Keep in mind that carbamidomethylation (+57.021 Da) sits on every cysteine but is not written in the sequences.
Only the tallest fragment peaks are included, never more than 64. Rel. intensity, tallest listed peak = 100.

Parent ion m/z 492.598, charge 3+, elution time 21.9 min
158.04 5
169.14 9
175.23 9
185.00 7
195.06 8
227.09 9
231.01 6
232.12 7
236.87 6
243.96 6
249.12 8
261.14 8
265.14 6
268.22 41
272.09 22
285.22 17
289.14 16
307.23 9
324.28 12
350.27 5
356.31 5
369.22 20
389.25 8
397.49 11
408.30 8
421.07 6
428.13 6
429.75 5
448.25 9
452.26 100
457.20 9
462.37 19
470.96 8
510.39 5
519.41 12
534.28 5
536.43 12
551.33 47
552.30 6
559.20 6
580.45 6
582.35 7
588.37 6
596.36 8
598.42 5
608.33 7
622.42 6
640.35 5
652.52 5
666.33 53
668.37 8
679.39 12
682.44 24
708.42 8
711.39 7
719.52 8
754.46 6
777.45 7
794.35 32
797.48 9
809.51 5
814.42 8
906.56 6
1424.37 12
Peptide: KRPATQQDVYNR
Confidence in the match: confident, 99%
Competing matches: none in contention
PTMs: none
Elemental formula: C62H102N22O20
Calculated mass: 1474.7641 Da
Explained intensity: 54%
Backbone bonds with an ion: 7 of 11
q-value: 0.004
Neutral mass: 1474.772 Da
Order not shown by the fragments: K1-R2, P3-Q6
Annotated peaks:
  175.23 y1
  289.14 y2
  452.26 y3
  551.33 y4
  666.33 y5
  794.35 y6
  596.36 y10++
  285.22 b2
  682.44 b6
  158.04 y1-NH3
  272.09 y2-NH3
  534.28 y4-NH3
  777.45 y6-NH3
  268.22 b2-NH3
  536.43 b5-H2O
  227.09 b4++ or y3++
  397.49 b7-NH3++ or y6++
  552.30 y4 13C

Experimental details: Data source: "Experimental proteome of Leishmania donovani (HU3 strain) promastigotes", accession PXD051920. Organism of origin: Leishmania donovani. Sample conditions: strain: HU3; material: promastigote cells; time: mid-logarithmic growth phase; medium: RPMI with 10% fetal bovine serum and hemin. For digestion, trypsin was used. Run on LTQ Orbitrap Velos. The fragment scans are low resolution (about ±0.5 m/z).